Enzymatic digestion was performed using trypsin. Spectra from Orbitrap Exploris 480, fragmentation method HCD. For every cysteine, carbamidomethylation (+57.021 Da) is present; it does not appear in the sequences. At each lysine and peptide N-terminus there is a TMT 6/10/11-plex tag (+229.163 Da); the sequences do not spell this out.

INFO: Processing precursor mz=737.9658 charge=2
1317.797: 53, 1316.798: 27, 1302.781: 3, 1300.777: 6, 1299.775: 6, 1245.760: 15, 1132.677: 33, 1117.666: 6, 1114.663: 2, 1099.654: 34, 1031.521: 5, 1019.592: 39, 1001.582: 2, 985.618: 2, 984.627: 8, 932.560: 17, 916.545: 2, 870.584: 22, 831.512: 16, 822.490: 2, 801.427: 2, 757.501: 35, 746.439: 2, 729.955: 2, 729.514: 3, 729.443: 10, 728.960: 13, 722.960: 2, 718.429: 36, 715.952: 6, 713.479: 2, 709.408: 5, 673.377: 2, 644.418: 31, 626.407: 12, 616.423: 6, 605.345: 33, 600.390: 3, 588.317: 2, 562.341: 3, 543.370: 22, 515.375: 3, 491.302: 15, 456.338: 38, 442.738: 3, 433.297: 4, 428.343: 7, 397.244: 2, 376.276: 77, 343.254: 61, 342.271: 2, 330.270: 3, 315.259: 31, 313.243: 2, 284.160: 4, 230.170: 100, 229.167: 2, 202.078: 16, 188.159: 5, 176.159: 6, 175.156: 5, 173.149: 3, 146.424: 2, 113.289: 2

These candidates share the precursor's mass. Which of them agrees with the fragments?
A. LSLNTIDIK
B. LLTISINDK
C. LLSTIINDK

C
Matches (b and y ions) = 6 for A, 12 for B and 16 for C.

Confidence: 99%
Annotation: cleaved tag 230.17, y1 376.28, b1 343.25, y7 1019.59, b2 456.34, y4 718.43, b5 757.50, b8 1099.65, y8 1132.68, y3 605.35, b4 644.42, a1 315.26, b6 870.58, b3 543.37, y6 932.56, y5 831.51, y2 491.30, precursor-H2O²⁺ 728.96, b4-H2O 626.41, b7 984.63, a2 428.34, a4 616.42, a3 515.38, y3-NH3 588.32, y8-H2O 1114.66, y7-H2O 1001.58